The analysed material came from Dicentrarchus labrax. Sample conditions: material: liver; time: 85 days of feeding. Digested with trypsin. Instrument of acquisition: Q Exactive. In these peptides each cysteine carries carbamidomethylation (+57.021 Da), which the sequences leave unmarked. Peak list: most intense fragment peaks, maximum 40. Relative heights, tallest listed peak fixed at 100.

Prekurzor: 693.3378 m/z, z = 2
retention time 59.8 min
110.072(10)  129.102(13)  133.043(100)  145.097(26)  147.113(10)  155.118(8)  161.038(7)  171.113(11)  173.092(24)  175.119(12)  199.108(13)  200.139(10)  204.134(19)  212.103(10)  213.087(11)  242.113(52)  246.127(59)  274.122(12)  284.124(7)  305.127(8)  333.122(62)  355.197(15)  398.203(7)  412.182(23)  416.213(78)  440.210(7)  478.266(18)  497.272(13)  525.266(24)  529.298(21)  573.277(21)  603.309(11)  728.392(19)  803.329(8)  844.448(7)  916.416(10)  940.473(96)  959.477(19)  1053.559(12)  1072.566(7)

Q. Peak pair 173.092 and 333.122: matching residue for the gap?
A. Gap 160.030: cysteine (C) with carbamidomethylation, residue mass 160.031.

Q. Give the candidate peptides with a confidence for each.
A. TACLPDAQLPDGK, probability 99%

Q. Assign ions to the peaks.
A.
y1+ +K: 147.113
y2+ +G: 204.134
y4+ +PD: 416.213
y5+ +L: 529.298
y7+ +AQ: 728.392
y9+ +PD: 940.473
y10+ +L: 1053.559
b2+ +TA: 173.092
b3+ +C: 333.122
y1-H2O+: 129.102
y4-H2O+: 398.203
a2+: 145.097
a3+: 305.127
int(PD): 213.087
int(CL-CO): 246.127
int(CL): 274.122
int(PDA): 284.124
int(PDAQ): 412.182
int(PDAQL): 525.266
immonium C(cam): 133.043

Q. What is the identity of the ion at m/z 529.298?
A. m/z 529.298, ion y5+, the last 5 residues (LPDGK), charge 1+.

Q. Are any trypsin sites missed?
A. None.